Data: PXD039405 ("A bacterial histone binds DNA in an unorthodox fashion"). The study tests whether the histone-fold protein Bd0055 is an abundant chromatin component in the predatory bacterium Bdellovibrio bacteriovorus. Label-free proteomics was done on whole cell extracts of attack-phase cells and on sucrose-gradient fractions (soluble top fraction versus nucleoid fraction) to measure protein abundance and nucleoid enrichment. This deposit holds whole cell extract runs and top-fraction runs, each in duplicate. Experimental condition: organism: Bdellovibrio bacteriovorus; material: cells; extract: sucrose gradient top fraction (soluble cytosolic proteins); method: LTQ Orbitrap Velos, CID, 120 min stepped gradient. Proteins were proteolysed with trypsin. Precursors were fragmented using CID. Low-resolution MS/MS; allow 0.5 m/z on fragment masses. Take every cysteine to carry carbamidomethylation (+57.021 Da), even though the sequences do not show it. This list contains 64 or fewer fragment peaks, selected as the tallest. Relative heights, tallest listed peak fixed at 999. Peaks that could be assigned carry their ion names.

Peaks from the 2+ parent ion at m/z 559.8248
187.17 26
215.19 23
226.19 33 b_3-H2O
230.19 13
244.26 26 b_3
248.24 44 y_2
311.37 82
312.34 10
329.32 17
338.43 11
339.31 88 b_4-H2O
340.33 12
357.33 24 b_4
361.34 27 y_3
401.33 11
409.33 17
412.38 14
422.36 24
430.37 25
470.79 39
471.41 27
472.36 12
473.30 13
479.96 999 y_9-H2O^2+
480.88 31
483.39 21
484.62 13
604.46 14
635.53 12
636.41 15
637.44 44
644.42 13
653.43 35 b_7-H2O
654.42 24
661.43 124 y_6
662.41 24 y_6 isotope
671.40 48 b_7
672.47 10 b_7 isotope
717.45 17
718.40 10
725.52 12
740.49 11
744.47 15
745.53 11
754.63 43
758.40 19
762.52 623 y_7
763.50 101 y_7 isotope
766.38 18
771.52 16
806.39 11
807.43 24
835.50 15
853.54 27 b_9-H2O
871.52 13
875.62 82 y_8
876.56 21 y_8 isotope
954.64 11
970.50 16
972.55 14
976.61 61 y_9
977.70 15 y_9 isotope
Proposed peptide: AATITNVSLTK
Est. probability: 99%
Cleavages seen: 7 of 10
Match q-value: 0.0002
Order not shown by the fragments: N6-V7, T10-K11